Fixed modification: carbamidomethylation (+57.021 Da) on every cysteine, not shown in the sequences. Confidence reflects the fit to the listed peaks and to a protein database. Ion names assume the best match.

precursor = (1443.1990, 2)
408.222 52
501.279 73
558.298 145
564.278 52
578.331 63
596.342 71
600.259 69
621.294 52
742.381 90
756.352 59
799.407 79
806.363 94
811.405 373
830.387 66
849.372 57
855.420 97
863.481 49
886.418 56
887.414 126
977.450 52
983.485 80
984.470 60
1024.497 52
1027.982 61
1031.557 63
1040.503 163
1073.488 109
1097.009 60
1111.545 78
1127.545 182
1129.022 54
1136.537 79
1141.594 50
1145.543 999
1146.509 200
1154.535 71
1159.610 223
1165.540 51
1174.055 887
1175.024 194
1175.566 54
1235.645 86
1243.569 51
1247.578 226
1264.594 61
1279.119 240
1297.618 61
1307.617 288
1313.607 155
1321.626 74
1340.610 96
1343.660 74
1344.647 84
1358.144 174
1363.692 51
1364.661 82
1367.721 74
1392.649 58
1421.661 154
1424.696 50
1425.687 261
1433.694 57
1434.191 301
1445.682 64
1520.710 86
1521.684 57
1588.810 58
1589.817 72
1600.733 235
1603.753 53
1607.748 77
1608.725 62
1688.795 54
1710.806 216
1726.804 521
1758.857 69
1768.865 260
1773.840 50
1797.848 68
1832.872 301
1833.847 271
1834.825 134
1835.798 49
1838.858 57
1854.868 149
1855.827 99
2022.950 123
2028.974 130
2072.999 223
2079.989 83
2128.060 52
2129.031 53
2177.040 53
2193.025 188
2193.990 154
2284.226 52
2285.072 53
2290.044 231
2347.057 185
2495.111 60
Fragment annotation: 1145.543 [y26²⁺], 1174.055 [y27²⁺], 1726.804 [y19], 1434.191 [precursor-H2O²⁺], 1307.617 [y30²⁺], 1279.119 [y29²⁺], 2290.044 [y26], 1159.610 [b14], 2193.025 [y25], 2347.057 [y27], 1127.545 [y13], 1358.144 [y31²⁺], 1040.503 [y12], 1313.607 [y15], 1854.868 [y21], 558.298 [y6], 2022.950 [y23], 742.381 [y8], 2079.989 [y24], 983.485 [y11], 1136.537 [y26-H2O²⁺], 799.407 [y9], 501.279 [y5], 596.342 [b7], 600.259 [P[+15.9949]GDKGE internal], 1758.857 [b20], 1797.848 [y20], 578.331 [b7-H2O], 1031.557 [b12], 1097.009 [y25²⁺], 1129.022 [b26²⁺], 408.222 [b5-H2O], 1165.540 [y27-NH3²⁺], 1424.696 [y16-NH3], 1141.594 [b14-H2O]
Best candidate: GLTGPIGPP[+15.9949]GPAGAP[+15.9949]GDKGESGPSGP[+15.9949]AGPTGAR
Chance of being right: 0.70
Neutral mass: 2884.383 Da

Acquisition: The sample was prepared from Homo sapiens. Sample details: material: dermis (de-epithelialized skin); extract: 4 M guanidine hydrochloride (integral ECM fraction). Proteins were subjected to digestion with trypsin. Instrument | Q Exactive.